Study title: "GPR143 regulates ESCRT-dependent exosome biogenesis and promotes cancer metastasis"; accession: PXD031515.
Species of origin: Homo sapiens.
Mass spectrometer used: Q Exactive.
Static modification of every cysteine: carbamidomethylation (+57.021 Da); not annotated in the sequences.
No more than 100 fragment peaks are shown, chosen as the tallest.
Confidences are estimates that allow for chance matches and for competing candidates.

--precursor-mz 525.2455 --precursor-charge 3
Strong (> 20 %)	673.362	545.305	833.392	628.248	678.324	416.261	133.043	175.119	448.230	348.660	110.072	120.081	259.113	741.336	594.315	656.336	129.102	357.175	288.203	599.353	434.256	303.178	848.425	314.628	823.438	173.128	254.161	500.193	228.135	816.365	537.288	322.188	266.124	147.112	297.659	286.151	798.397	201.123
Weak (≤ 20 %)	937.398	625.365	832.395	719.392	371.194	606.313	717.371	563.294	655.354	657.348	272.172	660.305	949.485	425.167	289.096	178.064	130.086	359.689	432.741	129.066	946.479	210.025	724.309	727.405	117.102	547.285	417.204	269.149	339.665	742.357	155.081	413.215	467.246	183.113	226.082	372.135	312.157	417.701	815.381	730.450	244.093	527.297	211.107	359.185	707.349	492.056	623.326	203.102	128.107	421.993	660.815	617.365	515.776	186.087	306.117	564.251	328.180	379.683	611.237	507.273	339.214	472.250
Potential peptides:
1. SM(ox)HQQLCQELQR, probability 99%
Error: +0.6 ppm; Explained intensity: 41%; Measured neutral mass: 1572.715 Da
Peak labels:
m/z 110.072: immonium H
m/z 133.043: immonium C(cam)
m/z 175.119: y1
m/z 286.151: y2-NH3
m/z 303.178: y2
m/z 306.117: b5-NH3 2+
m/z 314.628: b5 2+
m/z 328.180: y5-H2O 2+
m/z 371.194: QEL internal
m/z 372.135: b3
m/z 416.261: y3
m/z 417.204: y6 2+
m/z 417.701: y6 2+ isotope
m/z 500.193: b4
m/z 507.273: HQQL internal
m/z 527.297: y4-H2O
m/z 545.305: y4
m/z 564.251: b5-CH4SO
m/z 628.248: b5
m/z 655.354: y5-H2O
m/z 656.336: y5-NH3
m/z 657.348: y5-NH3 isotope
m/z 673.362: y5
m/z 724.309: b6-NH3
m/z 741.336: b6
m/z 815.381: y6-H2O
m/z 816.365: y6-NH3
m/z 833.392: y6
m/z 946.479: y7